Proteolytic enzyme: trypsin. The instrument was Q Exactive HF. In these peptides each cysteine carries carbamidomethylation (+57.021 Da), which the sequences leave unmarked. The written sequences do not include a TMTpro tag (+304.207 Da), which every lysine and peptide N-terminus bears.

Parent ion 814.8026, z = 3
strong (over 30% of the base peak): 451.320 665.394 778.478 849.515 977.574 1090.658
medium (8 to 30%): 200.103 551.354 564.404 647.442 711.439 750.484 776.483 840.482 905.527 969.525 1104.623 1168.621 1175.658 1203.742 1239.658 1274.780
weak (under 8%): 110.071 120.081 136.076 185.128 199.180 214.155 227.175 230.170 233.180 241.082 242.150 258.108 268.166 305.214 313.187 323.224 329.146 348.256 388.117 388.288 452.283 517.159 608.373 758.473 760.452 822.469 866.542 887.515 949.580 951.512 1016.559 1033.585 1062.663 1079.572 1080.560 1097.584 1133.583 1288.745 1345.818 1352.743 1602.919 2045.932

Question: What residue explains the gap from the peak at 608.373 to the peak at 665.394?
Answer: The peaks are 57.021 apart, matching glycine (G) with residue mass 57.021.

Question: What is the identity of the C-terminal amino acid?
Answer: K = lysine.

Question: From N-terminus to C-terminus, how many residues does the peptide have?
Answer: Length: 17 residues.

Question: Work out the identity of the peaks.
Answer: 451.320 (y_1), 564.404 (y_2), 711.439 (y_3), 840.482 (y_4), 969.525 (y_5), 1097.584 (y_6), 1168.621 (y_7), 1239.658 (y_8), 1352.743 (y_9), 452.283 (b_1), 551.354 (b_2), 608.373 (b_3), 665.394 (b_4), 778.478 (b_5), 849.515 (b_6), 977.574 (b_7), 1090.658 (b_8), 1203.742 (b_9), 1274.780 (b_10), 1345.818 (b_11), 1602.919 (b_13), 647.442 (y_3-CH4SO), 776.483 (y_4-CH4SO), 822.469 (y_4-H2O), 905.527 (y_5-CH4SO), 951.512 (y_5-H2O), 1033.585 (y_6-CH4SO), 1079.572 (y_6-H2O), 1080.560 (y_6-NH3), 1104.623 (y_7-CH4SO), 1175.658 (y_8-CH4SO), 1288.745 (y_9-CH4SO), 750.484 (a_5), 949.580 (a_7), 1062.663 (a_8), 185.128 (internal IA), 199.180 (internal II-CO), 200.103 (internal AQ), 214.155 (internal QI-CO), 227.175 (internal II), 242.150 (internal QI), 258.108 (internal QE), 313.187 (internal IAQ), 329.146 (internal AQE), 120.081 (immonium F), 305.214 (cleaved tag)

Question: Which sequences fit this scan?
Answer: FVGGIAQIIAAQEEM[Oxidation]LK, probability 0.99

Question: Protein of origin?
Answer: Talin 2 (Tln2, D3ZA84), residues 2511 to 2527 (other genes whose proteins hold it: 1).

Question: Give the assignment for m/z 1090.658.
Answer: m/z 1090.658 = b_8; the first 8 residues (FVGGIAQI), charge 1+.

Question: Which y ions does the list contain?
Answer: y1, y2, y3, y4, y5, y6, y7, y8 and y9.

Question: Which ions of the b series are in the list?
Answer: b1, b2, b3, b4, b5, b6, b7, b8, b9, b10, b11 and b13.